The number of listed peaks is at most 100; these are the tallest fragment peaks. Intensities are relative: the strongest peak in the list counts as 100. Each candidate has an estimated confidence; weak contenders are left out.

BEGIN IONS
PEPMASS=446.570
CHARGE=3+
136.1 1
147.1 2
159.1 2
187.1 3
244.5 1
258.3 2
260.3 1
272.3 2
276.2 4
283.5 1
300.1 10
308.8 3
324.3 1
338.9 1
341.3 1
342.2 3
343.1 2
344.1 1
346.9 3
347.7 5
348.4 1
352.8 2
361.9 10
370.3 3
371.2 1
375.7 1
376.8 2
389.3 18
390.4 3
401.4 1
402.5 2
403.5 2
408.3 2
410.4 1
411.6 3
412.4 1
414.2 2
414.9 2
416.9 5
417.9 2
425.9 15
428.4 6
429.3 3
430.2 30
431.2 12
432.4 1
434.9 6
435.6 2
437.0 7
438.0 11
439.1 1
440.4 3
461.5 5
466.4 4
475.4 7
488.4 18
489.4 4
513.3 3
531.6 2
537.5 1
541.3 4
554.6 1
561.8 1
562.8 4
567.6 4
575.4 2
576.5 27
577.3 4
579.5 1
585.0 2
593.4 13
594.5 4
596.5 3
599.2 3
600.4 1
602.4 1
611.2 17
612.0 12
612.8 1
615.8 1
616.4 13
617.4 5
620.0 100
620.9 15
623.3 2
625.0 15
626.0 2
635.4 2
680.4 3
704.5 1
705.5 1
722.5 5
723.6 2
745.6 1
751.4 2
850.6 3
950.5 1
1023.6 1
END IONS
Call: VSKDYEQVIEK
Confidence: very high, 99%
Formula: C59H96N14O21 | Calculated mass: 1336.6874 Da | Matched intensity: 58% | Bonds covered: 9 of 10 | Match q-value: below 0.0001 | Stretches of unproven order: K3-D4
Matched peaks:
- 147.1: y1
- 276.2: y2
- 389.3: y3
- 488.4: y4
- 616.4: y5
- 308.8: y5^2
- 576.5: y9^2
- 620.0: y10^2
- 430.2: b4
- 593.4: b5
- 722.5: b6
- 361.9: b6^2
- 850.6: b7
- 425.9: b7^2
- 475.4: b8^2
- 596.5: b10^2
- 258.3: y2-18
- 352.8: b6-18^2
- 300.1: y5-18^2 or y5-17^2
- 390.4: y3 isotope
- 431.2: b4 isotope
- 489.4: y4 isotope
- 594.5: b5 isotope
- 617.4: y5 isotope
- 723.6: b6 isotope

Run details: Species in the dataset: Bathymodiolus thermophilus and Bathymodiolus azoricus. The peptides come from proteins digested with trypsin. Fragment tolerance: 0.5 m/z.